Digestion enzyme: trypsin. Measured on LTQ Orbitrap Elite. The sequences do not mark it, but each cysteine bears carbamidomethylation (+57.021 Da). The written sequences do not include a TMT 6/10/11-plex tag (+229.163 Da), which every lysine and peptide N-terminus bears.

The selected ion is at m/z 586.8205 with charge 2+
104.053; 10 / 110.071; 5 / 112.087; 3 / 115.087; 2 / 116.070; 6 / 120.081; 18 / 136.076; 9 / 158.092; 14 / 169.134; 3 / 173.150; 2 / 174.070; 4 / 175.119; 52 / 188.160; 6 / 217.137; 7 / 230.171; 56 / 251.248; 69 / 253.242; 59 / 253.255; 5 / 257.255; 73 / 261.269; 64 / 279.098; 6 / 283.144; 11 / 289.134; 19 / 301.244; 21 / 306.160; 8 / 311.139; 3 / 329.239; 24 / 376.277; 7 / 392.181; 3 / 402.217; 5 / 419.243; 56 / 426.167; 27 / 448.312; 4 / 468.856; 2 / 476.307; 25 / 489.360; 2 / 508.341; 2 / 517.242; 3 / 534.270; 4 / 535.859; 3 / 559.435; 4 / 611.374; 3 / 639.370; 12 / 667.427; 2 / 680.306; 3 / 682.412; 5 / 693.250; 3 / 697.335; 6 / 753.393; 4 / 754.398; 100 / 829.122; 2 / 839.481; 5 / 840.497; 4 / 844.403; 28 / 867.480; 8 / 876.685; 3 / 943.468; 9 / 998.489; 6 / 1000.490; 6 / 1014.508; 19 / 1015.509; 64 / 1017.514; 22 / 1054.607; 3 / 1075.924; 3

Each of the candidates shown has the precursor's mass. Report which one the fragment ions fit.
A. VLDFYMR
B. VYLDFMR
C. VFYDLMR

C (VFYDLMR).

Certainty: almost certain
Matched peaks: M immonium (104.053), R-NH3 immonium (112.087), F immonium (120.081), Y immonium (136.076), y1-NH3 (158.092), y1 (175.119), tag ion (230.171), int(YD) (279.098), int(FY-CO) (283.144), y2-NH3 (289.134), a1 (301.244), y2 (306.160), int(FY) (311.139), b1 (329.239), int(YDL) (392.181), y3-NH3 (402.217), y3 (419.243), int(FYD) (426.167), a2 (448.312), b2 (476.307), y4-NH3 (517.242), y4 (534.270), a3 (611.374), b3 (639.370), y5-NH3 (680.306), y5 (697.335), b4 (754.398), a5 (839.481), y6 (844.403), b5 (867.480)